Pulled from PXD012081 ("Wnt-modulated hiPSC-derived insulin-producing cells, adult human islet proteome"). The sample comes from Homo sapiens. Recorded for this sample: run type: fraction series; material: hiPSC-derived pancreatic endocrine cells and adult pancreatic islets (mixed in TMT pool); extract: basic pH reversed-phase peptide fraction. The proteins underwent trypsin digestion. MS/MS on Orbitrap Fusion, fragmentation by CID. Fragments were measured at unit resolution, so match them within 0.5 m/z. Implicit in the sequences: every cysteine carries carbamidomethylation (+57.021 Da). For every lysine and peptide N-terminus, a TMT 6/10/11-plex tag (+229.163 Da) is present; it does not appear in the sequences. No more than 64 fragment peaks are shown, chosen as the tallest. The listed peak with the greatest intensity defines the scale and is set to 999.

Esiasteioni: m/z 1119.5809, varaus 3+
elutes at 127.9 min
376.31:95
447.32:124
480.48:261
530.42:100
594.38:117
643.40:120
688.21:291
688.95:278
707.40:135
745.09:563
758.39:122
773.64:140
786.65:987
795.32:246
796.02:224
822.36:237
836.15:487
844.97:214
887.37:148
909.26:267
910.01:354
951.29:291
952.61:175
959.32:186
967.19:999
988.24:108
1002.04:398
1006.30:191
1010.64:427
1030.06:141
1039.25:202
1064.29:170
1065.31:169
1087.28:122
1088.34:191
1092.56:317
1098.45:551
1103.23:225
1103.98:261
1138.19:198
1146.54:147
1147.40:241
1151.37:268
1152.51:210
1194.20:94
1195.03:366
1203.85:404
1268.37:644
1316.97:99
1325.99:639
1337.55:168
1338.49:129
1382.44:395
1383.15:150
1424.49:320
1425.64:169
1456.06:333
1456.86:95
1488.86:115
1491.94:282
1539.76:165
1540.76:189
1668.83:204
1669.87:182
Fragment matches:
376.31  y1 +K
447.32  y2 +A
594.38  y3 +M[+15.9949]
707.40  y4 +L
822.36  y5 +D
951.29  y6 +E
1064.29  y7 +L
1151.37  y8 +S
1337.55  y10 +GE
1424.49  y11 +S
1539.76  y12 +D
959.32  b4
480.48  b4++
688.21  b8++
1488.86  b9 +L
745.09  b9++
795.32  b10++ +T
844.97  b11++ +V
909.26  b12++ +E
967.19  b13++ +D
1010.64  b14++ +S
1039.25  b15++ +G
1103.98  b16++ +E
1203.85  b18++ +SL
1268.37  b19++ +E
1325.99  b20++ +D
1382.44  b21++ +L
1456.06  b22++ +M[+15.9949]
1030.06  b15-H2O++
1152.51  y8 iso1
1338.49  y10 iso1
1425.64  y11 iso1
1540.76  y12 iso1
Likeliest peptide: KQEDSVTELTVEDSGESLEDLM[+15.9949]AK [very high, 99%]
Modifications: oxidation on M22
Molecular formula: C133[13C]12H241N30[15N]3O54S
Calculated mass: 3355.7161 Da
Precursor mass error: +1.4 ppm
Intensity explained: 56%
Cleavages seen: 17 of 23
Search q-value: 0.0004
From protein: Ubiquitin-like modifier-activating enzyme 5 (UBA5, Q9GZZ9)
Taxon: Homo sapiens
Order taken from the database: K1-D4, S5-E8